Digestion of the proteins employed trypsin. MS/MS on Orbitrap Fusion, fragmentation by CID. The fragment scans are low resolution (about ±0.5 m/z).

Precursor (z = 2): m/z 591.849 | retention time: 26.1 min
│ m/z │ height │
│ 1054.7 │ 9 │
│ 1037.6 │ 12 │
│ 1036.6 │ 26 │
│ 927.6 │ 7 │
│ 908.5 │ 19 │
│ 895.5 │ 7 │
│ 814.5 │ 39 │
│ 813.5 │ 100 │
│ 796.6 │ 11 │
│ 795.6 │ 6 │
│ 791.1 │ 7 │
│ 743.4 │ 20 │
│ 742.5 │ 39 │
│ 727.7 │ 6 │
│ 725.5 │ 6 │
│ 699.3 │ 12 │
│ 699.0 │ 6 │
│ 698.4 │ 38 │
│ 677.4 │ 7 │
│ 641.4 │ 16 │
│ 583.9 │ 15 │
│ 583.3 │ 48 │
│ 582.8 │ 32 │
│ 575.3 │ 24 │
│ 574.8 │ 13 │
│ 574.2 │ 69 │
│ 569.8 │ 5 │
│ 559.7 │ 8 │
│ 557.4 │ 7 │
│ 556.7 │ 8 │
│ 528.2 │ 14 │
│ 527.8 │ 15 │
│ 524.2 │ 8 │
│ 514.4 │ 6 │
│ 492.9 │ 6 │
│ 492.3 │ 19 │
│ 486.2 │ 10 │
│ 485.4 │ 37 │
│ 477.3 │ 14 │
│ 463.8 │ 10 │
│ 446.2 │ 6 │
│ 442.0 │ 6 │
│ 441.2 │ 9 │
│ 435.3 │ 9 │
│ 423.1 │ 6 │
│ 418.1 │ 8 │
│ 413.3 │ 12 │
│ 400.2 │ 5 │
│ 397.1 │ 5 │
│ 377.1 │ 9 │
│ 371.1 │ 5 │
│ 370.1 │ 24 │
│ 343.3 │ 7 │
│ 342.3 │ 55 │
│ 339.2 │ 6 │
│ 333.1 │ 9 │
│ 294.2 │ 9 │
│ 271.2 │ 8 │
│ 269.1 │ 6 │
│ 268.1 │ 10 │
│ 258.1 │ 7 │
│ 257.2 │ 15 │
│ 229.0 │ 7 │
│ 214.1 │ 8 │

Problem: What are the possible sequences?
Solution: AGAGIATRPLQK
Assignment confidence: 99%

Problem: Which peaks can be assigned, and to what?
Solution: 485.4 (y4) | 641.4 (y5) | 742.5 (y6) | 813.5 (y7) | 463.8 (y8++) | 492.3 (y9++) | 1054.7 (y10) | 527.8 (y10++) | 370.1 (b5) | 441.2 (b6) | 698.4 (b8) | 908.5 (b10) | 1036.6 (b11) | 725.5 (y6-NH3) | 796.6 (y7-NH3) | 524.2 (b7-H2O) | 342.3 (a5) | 413.3 (a6) | 514.4 (a7) | 257.2 (b4 or y2-H2O) | 583.3 (precursor-H2O++) | 371.1 (b5 iso1) | 486.2 (y4 iso1) | 743.4 (y6 iso1) | 814.5 (y7 iso1)

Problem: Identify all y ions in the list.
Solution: y4, y5, y6, y7, y8, y9 and y10.

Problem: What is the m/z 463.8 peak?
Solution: The identity of the m/z 463.8 peak is y8++: the last 8 residues (IATRPLQK), charge 2+.

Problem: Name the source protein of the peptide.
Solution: Erythromycin biosynthesis protein CIII-like C-terminal domain-containing protein (AB1Y20_020626, A0AB34JVQ3), residues 397 to 408.

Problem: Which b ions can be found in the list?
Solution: b5, b6, b8, b10 and b11.